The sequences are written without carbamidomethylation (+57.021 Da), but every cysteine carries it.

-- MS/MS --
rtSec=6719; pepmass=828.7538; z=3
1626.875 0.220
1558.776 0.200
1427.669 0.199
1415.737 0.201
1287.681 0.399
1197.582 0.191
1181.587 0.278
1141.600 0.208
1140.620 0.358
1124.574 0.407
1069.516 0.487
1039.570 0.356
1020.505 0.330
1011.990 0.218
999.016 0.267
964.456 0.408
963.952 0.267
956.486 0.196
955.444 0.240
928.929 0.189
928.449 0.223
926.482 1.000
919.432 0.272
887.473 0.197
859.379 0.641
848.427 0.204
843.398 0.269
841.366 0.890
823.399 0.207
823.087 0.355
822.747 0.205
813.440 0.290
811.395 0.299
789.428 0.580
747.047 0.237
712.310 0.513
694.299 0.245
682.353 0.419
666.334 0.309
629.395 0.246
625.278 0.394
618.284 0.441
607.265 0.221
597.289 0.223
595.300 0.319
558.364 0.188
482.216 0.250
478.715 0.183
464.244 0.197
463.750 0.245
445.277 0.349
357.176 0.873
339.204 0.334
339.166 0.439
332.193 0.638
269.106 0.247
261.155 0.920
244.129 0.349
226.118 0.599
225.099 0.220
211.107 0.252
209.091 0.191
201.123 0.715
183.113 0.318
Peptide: EVQMHSFPLQFTLHCALLANK - 0.99
Mods: only the fixed ones | Formula: C112H174N30O30S2 | Calculated monoisotopic mass: 2483.2454 Da | Precursor mass error: -2.3 ppm | Intensity explained: 74% | Bond coverage: 17 of 20 | From protein: Leucine-rich PPR motif-containing protein, mitochondrial (LRPPRC, P42704) | Residues whose order the peaks leave open: E1-Q3, N20-K21
Annotated peaks: 201.123 = a2, 211.107 = b2-H2O, 225.099 = HS internal, 244.129 = y2-NH3, 261.155 = y2, 269.106 = MH internal, 332.193 = y3, 339.166 = b3-H2O, 339.204 = PLQ internal, 357.176 = b3, 445.277 = y4, 463.750 = y8 2+, 478.715 = b8 2+, 482.216 = LHCA internal, 558.364 = y5, 607.265 = b5-H2O, 625.278 = b5, 629.395 = y6, 694.299 = b6-H2O, 712.310 = b6, 789.428 = y7, 813.440 = y14 2+, 822.747 = precursor-H2O 3+, 823.087 = precursor-NH3 3+, 841.366 = b7-H2O, 848.427 = b14 2+, 859.379 = b7, 919.432 = b15-H2O 2+, 926.482 = y8, 928.449 = b15 2+, 955.444 = b16-NH3 2+, 963.952 = b16 2+, 964.456 = b16 2+ 13C, 999.016 = y17 2+, 1011.990 = b17-NH3 2+, 1020.505 = b17 2+, 1039.570 = y9, 1069.516 = b9, 1140.620 = y10, 1197.582 = b10, 1287.681 = y11, 1415.737 = y12, 1427.669 = b12-H2O, 1558.776 = b13

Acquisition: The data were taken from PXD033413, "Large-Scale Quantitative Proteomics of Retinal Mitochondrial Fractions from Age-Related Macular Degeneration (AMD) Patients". The sample was obtained from Homo sapiens. Sample conditions: material: retinal pigment epithelium, organelle-enriched fraction; clinical group: no AMD (Minnesota Grading System stage 1). enzyme=trypsin. Source instrument: Orbitrap Fusion Lumos.